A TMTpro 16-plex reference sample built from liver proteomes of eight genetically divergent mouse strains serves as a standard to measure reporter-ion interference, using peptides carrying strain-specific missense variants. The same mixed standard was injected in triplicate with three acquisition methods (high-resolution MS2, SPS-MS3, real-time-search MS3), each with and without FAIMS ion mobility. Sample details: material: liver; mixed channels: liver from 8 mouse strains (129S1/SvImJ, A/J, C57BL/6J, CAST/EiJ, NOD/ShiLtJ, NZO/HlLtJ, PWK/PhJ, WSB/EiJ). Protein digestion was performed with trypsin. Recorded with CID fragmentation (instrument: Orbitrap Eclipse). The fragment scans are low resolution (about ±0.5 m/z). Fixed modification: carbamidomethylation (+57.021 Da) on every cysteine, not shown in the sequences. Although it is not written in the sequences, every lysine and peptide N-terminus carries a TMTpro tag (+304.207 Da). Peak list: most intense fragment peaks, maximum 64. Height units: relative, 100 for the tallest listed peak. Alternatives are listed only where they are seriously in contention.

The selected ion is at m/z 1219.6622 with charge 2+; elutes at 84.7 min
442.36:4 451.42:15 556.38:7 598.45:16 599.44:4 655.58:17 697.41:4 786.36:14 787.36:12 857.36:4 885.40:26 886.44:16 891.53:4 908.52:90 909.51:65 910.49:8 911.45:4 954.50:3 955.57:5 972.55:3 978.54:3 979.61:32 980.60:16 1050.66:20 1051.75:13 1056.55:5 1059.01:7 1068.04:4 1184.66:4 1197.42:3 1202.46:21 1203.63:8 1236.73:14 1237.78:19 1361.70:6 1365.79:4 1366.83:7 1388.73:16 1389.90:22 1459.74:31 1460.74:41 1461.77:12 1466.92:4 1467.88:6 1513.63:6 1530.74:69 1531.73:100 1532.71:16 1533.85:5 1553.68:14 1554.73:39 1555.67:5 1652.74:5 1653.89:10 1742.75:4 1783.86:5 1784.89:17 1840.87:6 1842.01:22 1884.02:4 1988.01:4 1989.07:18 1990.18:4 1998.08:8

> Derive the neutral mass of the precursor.
Multiplying (m/z − 1.00728) by 2 gives a neutral mass of 2437.310 Da.

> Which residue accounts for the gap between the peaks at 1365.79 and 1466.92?
Taking the difference yields 101.13, in agreement with threonine (T), residue mass 101.05.

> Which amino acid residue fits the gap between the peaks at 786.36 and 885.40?
A residue mass of 99.07, that of valine (V), matches the observed gap of 99.04.

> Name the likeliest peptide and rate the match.
HNVMVSTEWAAPNVFK (confidence 99%)

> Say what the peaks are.
908.52 [y5], 1530.74 [b11], 909.51 [y5 13C], 979.61 [y6], 1459.74 [b10], 885.40 [b5], 1202.46 [b8], 1050.66 [y7], 655.58 [b3], 980.60 [y6 13C], 598.45 [y2], 1388.73 [b9], 886.44 [b5 13C], 451.42 [y1], 1236.73 [y8], 1553.68 [y11], 786.36 [b4], 1051.75 [y7 13C], 1203.63 [b8 13C], 556.38 [b2], 1513.63 [b11-NH3], 1840.87 [b14], 1783.86 [y13], 955.57 [b6-NH3], 1652.74 [y12], 1056.55 [b7-NH3], 1365.79 [y9], 599.44 [y2 13C], 442.36 [b1], 1466.92 [y10], 697.41 [y3], 891.53 [y5-NH3], 1988.01 [b15], 1184.66 [b8-H2O], 857.36 [a5], 954.50 [b6-H2O], 972.55 [b6]

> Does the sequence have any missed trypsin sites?
Missed cleavages: none.

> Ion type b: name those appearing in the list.
b1, b2, b3, b4, b5, b6, b8, b9, b10, b11, b14 and b15.

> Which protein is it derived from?
Selenium-binding protein 2 (Selenbp2, Q63836), residues 196 to 211; the same sequence is also encoded elsewhere (other genes: 1).

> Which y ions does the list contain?
y1, y2, y3, y5, y6, y7, y8, y9, y10, y11, y12 and y13.